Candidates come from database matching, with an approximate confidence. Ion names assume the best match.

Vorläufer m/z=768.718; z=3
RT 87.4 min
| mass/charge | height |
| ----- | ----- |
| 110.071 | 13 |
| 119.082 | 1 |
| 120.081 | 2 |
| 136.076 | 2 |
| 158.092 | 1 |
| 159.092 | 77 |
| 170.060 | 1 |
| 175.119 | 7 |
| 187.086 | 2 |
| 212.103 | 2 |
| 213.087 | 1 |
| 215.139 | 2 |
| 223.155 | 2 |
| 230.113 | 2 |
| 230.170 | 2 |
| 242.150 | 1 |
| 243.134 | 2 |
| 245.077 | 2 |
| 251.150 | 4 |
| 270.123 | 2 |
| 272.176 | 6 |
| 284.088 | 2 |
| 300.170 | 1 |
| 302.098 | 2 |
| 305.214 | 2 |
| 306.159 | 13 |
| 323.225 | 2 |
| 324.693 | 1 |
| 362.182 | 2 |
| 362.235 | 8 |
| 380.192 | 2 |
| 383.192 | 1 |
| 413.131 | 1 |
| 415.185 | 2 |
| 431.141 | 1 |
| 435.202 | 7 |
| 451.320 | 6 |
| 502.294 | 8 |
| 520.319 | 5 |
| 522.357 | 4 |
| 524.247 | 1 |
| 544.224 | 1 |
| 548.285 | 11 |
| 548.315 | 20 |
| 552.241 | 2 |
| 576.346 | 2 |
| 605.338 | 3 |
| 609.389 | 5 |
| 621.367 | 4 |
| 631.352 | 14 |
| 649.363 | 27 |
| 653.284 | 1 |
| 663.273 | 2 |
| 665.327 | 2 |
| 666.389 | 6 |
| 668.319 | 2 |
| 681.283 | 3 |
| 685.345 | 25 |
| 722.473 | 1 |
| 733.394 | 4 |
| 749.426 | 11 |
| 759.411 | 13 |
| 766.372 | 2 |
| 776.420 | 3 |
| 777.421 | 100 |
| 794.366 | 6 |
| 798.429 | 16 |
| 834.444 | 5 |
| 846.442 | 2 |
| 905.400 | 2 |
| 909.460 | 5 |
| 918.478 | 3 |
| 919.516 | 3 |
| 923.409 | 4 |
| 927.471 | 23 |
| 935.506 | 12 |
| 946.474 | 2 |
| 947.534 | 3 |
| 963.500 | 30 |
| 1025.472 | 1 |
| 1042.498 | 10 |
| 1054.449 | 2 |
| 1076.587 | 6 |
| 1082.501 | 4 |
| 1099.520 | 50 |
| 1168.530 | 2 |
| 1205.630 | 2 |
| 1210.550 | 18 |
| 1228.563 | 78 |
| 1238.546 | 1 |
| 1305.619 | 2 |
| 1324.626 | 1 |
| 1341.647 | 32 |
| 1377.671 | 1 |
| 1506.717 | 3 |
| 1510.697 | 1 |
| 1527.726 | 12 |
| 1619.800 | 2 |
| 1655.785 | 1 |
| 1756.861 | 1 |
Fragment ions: y1 +R (175.119), y2 +M (306.159), y3 +E (435.202), y4 +L (548.285), y5 +H (685.345), y6 +L (798.429), y7 +E (927.471), y8 +D (1042.498), y9 +G (1099.520), y10 +E (1228.563), y11 +I (1341.647), y12 +W (1527.726), y13 +Q (1655.785), b1 +[TMTpro]-G (362.235), b2 +W (548.315), b3 +T (649.363), b4 +Q (777.421), b5 +W (963.500), b6 +I (1076.587), b7 +E (1205.630), b9 +GD (1377.671), b10 +E (1506.717), b11 +L (1619.800), b12 +H (1756.861), y1-NH3 (158.092), y5-NH3 (668.319), y7-H2O (909.460), y8-NH3 (1025.472), y9-NH3 (1082.501), y10-H2O (1210.550), y11-NH3 (1324.626), y12-NH3 (1510.697), b3-H2O (631.352), b4-H2O (759.411), b5-NH3 (946.474), a2 (520.319), a3 (621.367), a4 (749.426), a5 (935.506), internal-TQ-H2O (212.103), internal-IE-CO (215.139), internal-LH-CO (223.155), internal-TQ (230.113), internal-IE (243.134), internal-DE (245.077), internal-LH (251.150), internal-WI-CO (272.176), internal-EGD-H2O (284.088), internal-WI (300.170), internal-EGD (302.098), internal-ELH-H2O (362.182), internal-ELH (380.192), internal-IEGD (415.185), internal-EGDE (431.141), H immonium (110.071), W immonium (159.092), tag ion (305.214)
Candidate sequences:
  [TMTpro]-GWTQWIEGDELHLEMR - 0.99
Mods: a TMTpro tag on the N-terminus
Share of listed intensity explained: 86%
Protein: Retinol-binding protein 1 (Rbp1, P02696)
Measured neutral mass: 2303.132 Da

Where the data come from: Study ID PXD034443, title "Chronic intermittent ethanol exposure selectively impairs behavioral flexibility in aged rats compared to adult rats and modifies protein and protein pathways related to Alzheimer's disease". The material is from Rattus norvegicus. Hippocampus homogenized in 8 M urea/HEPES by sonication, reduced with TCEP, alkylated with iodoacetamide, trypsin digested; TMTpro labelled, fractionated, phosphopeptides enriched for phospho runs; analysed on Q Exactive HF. The sample: material: hippocampus; time: young adult (8 weeks old at start); tmt mix: ethanol gavage and water gavage rats; fraction: 23. Digested with trypsin. The peptides were measured on Q Exactive HF.